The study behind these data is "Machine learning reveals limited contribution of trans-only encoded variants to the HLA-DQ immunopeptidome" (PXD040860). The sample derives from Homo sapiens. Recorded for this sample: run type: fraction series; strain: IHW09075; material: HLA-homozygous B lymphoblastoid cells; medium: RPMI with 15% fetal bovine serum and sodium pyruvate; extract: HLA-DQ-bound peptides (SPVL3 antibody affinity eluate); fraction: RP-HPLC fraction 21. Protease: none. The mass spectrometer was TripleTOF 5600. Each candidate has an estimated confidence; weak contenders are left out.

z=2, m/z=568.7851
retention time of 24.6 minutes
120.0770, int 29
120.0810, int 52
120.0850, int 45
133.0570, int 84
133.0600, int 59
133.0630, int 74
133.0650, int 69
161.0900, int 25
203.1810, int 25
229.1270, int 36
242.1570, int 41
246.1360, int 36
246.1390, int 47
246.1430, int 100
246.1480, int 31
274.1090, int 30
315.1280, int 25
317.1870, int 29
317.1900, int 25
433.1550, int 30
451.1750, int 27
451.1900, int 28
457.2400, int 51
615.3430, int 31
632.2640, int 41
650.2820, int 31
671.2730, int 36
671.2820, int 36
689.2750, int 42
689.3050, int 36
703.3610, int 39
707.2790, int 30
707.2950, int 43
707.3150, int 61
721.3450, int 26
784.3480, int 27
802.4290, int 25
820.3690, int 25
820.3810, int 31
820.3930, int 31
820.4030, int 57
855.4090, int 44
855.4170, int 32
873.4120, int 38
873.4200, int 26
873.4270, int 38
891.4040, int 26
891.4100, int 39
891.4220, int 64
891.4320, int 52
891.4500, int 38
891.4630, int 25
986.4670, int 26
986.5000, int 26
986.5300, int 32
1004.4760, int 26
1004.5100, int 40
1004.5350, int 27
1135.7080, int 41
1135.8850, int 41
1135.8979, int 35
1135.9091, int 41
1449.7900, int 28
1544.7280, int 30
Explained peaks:
* 120.08 = Imm-F
* 133.06 = y_1+
* 161.09 = a_2+
* 246.14 = y_2+
* 315.13 = int DAGA
* 317.19 = y_3+
* 451.18 = b_4+
* 615.34 = y_7+
* 632.26 = b_7-H2O+
* 650.28 = b_7+
* 689.28 = b_8-H2O+
* 707.30 = b_8+
* 820.38 = b_9+
* 873.41 = b_10-H2O+
* 891.42 = b_10+
* 986.50 = b_11-H2O+
* 1004.51 = b_11+
Peptide call: STFDAGAGIALN (prob. 0.99)
Modifications: none | Formula: C49H77N13O18 | Theoretical neutral mass: 1135.5510 Da | Explained intensity: 29% | Backbone bonds with an ion: 7 of 11 | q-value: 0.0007 | Protein's organism: Homo sapiens | Neutral mass: 1135.556 Da | Order taken from the database: S1-D4, G6-A7